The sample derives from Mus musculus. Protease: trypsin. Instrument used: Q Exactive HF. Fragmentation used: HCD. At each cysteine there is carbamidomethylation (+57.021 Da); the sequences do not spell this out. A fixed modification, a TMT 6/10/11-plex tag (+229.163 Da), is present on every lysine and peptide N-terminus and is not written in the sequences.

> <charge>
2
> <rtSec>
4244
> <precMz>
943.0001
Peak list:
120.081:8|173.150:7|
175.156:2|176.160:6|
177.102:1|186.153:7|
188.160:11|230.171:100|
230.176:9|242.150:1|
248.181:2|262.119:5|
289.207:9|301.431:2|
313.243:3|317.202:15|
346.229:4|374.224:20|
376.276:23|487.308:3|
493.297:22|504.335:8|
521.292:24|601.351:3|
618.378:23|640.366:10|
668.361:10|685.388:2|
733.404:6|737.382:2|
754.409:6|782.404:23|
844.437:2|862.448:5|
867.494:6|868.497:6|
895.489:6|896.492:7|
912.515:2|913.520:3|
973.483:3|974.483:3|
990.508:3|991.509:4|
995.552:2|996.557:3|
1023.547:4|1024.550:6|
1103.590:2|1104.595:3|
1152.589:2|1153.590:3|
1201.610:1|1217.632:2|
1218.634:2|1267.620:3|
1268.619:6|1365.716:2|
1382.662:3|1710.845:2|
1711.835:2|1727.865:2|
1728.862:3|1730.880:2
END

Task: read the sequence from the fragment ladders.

Precursor: m/z 943.0001; charge: 2+; neutral mass: 1883.986 Da.

y series, read from the C-terminus, beginning at water plus a proton (19.018):
y1 376.276: +357.258 = K(+229.16)
y2 504.335: +128.059 = Q
y3 618.378: +114.043 = N
y4 733.404: +115.026 = D
y5 862.448: +129.044 = E
y6 990.508: +128.060 = Q
y7 1103.590: +113.082 = L/I
y8 1217.632: +114.042 = N
MH+ - last y ion: 667.36 = an open gap

The b-ion series, read from the N-terminus, with a start of 1.007 (one proton):
b1 317.202: +316.195 = S with the terminal +229.16
b2 374.224: +57.022 = G
b3 521.292: +147.068 = F
b4 668.361: +147.069 = F
b5 782.404: +114.043 = N
b6 895.489: +113.085 = L/I
b7 1023.547: +128.058 = Q
b8 1152.589: +129.042 = E
b9 1267.620: +115.031 = D
Going from the last b ion to the whole peptide (MH+ minus water): 599.36 = an open gap

SGFFNLQEDNQK is the matched peptide, and its calculated mass is 1883.978 Da. The steps do not tell L from I, so the letters chosen there are not shown by the ladders.

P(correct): 99%
Fragment assignments: 120.08 (Imm-F), 230.17 (whole tag), 242.15 (internal LQ), 262.12 (internal FN), 289.21 (a1+), 317.20 (b1+), 346.23 (a2+), 374.22 (b2+), 376.28 (y1+), 487.31 (y2-NH3+), 493.30 (a3+), 504.34 (y2+), 521.29 (b3+), 601.35 (y3-NH3+), 618.38 (y3+), 640.37 (a4+), 668.36 (b4+), 733.40 (y4+), 754.41 (a5+), 782.40 (b5+), 844.44 (y5-H2O+), 862.45 (y5+), 867.49 (a6+), 895.49 (b6+), 973.48 (y6-NH3+), 974.48 (y6-NH3+ iso1), 990.51 (y6+), 995.55 (a7+), 1023.55 (b7+), 1103.59 (y7+), 1104.60 (y7+ iso1), 1152.59 (b8+), 1217.63 (y8+), 1218.63 (y8+ iso1), 1267.62 (b9+)